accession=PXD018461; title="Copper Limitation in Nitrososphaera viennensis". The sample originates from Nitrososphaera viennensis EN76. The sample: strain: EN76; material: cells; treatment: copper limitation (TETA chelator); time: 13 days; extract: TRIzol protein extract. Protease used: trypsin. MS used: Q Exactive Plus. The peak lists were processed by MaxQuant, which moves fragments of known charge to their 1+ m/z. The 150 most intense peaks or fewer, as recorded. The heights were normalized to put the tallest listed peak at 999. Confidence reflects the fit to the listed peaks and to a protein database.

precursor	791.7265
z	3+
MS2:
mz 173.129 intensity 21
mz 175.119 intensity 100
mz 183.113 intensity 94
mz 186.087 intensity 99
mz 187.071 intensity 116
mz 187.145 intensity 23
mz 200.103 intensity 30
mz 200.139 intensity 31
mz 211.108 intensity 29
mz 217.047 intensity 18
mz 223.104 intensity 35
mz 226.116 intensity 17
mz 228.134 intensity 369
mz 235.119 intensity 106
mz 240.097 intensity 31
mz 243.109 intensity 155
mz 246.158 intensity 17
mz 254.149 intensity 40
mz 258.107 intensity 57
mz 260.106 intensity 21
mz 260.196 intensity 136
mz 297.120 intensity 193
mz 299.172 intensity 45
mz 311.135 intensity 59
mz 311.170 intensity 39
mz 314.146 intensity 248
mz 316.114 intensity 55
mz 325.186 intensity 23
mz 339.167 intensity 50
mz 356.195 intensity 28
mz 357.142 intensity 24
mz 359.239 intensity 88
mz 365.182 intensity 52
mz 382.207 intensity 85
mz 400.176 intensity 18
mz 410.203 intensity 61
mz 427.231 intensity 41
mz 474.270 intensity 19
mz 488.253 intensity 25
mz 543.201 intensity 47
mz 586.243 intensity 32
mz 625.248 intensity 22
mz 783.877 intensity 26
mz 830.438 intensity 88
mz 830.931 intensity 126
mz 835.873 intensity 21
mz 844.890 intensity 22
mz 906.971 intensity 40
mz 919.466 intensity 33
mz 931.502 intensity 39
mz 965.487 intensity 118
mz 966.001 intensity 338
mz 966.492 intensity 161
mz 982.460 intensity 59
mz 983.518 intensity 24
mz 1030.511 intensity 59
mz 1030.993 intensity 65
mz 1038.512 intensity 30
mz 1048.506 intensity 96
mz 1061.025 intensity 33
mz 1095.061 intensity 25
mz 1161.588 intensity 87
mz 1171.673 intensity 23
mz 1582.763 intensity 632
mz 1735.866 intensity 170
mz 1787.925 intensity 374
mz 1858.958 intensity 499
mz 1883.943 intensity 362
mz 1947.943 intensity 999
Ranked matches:
1. ADEQAAQATQERISALESDLAR: 0.90
Modified residues: none; Bonds covered: 10 of 21; Taxon: Nitrososphaera viennensis; Neutral mass: 2372.158 Da
Assigned peaks: 175.119 is y1, 246.158 is y2, 359.239 is y3, 474.270 is y4, 830.438 is y15(2+), 1787.925 is y16, 1858.958 is y17, 965.487 is y18(2+), 187.071 is b2, 316.114 is b3, 586.243 is b6